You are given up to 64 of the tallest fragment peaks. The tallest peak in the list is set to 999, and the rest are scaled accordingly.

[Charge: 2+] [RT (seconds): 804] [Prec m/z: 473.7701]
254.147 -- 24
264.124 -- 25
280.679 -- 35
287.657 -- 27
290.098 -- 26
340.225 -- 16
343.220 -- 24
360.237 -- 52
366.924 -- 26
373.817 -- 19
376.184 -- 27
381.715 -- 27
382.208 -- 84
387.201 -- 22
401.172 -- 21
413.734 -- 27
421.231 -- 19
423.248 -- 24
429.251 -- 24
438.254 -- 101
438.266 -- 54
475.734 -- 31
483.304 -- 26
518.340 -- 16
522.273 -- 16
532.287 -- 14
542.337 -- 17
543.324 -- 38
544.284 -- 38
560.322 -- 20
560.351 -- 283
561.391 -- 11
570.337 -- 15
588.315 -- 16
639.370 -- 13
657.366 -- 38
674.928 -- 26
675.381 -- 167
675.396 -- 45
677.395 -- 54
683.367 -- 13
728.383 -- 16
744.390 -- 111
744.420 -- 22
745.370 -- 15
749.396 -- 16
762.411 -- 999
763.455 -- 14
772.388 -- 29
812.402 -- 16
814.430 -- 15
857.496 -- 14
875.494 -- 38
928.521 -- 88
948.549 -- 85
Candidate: ALSDSLGKR
How sure: confident
Modifications: none
Backbone bonds with an ion: 5 of 8
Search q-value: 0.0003
Protein: NADH-quinone oxidoreductase (nuoG, Q57DU5)
Location: 600-608
Taxon: Brucella abortus
Observed mass: 945.526 Da
Labelled peaks: 360.237 y(3), 560.351 y(5), 280.679 y(5)²⁺, 675.381 y(6), 762.411 y(7), 381.715 y(7)²⁺, 875.494 y(8), 438.254 y(8)²⁺, 542.337 y(5)-H2O, 543.324 y(5)-NH3, 657.366 y(6)-H2O, 744.390 y(7)-H2O, 857.496 y(8)-H2O, 429.251 y(8)-H2O²⁺, 254.147 b(3)-H2O, 290.098 internal SDS

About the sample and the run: The analysed material came from Brucella abortus. Sample conditions: material: cell lysate; extract: Strep-tag affinity pull-down of MpcA (MagStrep XT beads). The digest was prepared with trypsin. Which instrument? timsTOF Pro.